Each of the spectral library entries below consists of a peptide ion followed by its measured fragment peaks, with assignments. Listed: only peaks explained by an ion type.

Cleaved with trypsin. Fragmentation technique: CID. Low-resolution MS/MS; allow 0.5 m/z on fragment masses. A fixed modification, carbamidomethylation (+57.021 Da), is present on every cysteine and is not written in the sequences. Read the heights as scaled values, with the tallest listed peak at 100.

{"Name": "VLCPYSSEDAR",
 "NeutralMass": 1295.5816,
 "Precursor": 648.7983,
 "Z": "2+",
 "mz_values": [213.15, 246.14, 373.13, 374.13, 542.86, 577.34, 605.23, 639.62, 664.28, 720.20, 924.32, 925.33, 1084.36, 1085.35],
 "intensity_values": [4, 8, 30, 8, 100, 6, 6, 12, 5, 6, 47, 32, 10, 6],
 "assignment": ["b2", "y2", "b3", "b3 isotope", "y9++", "y5", "a5", "prec-H2O++", "y6", "b6", "y8", "y8 isotope", "y9", "y9 isotope"]}
Chance of being right: 95%

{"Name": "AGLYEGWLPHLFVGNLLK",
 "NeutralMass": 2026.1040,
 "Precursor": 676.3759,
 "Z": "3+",
 "mz_values": [242.12, 405.12, 520.91, 534.21, 535.22, 569.46, 591.28, 596.15, 626.02, 633.83, 643.52, 719.09, 747.63, 777.35, 812.08, 890.37, 893.57],
 "intensity_values": [10, 6, 16, 18, 8, 61, 7, 30, 84, 25, 11, 27, 99, 13, 92, 19, 100],
 "assignment": ["b3", "b4", "y9++", "b5", "b5 isotope", "y10++", "b6", "y15+++", "y11++", "y16+++", "y6", "y12++", "y13++", "b7", "y14++", "b8", "y15++"]}
Chance of being right: 99%